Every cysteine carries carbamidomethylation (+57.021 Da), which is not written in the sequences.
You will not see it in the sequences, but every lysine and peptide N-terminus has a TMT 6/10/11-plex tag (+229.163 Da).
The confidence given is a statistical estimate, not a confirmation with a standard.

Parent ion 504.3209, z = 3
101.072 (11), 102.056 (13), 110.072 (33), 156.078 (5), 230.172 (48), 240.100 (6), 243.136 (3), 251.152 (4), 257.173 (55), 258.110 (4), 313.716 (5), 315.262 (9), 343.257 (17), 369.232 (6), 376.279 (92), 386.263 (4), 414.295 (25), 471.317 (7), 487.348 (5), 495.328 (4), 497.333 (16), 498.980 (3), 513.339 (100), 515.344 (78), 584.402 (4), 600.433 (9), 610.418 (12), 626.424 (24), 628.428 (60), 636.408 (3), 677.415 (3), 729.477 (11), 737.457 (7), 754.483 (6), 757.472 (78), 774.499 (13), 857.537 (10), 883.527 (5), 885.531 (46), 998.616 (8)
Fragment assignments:
| m/z | ion |
|---|---|
| 376.279 | y1 |
| 513.339 | y2 |
| 257.173 | y2²⁺ |
| 626.424 | y3 |
| 313.716 | y3²⁺ |
| 754.483 | y4 |
| 883.527 | y5 |
| 343.257 | b1 |
| 414.295 | b2 |
| 515.344 | b3 |
| 628.428 | b4 |
| 757.472 | b5 |
| 885.531 | b6 |
| 998.616 | b7 |
| 495.328 | y2-H2O |
| 737.457 | y4-NH3 |
| 369.232 | y4-NH3²⁺ |
| 497.333 | b3-H2O |
| 610.418 | b4-H2O |
| 315.262 | a1 |
| 487.348 | a3 |
| 600.433 | a4 |
| 729.477 | a5 |
| 857.537 | a6 |
| 240.100 | EQ-H2O internal |
| 243.136 | LE internal |
| 251.152 | LH internal |
| 258.110 | EQ internal |
| 101.072 | immonium Q |
| 102.056 | immonium E |
| 110.072 | immonium H |
| 230.172 | cleaved tag |
Rank 1: IATLEQLHK
Confidence: 99%
Formula: C63[13C]8H121N15[15N]2O18
Precursor mass error: +8.2 ppm
Intensity explained: 95%
Bonds covered: 8 of 8
Observed mass: 1509.941 Da
Residues the ladder does not order: none

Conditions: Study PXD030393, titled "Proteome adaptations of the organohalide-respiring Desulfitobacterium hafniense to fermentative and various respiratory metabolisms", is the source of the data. Sample from Desulfitobacterium hafniense DCB-2. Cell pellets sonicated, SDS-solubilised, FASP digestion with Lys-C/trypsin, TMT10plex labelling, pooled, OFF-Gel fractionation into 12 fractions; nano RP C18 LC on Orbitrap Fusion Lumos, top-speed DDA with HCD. Recorded for this sample: strain: DCB-2; material: cells; extract: OFF-Gel peptide fraction; fraction: 10. The enzyme used for digestion was trypsin. Fragmentation: HCD; instrument: Orbitrap Fusion Lumos.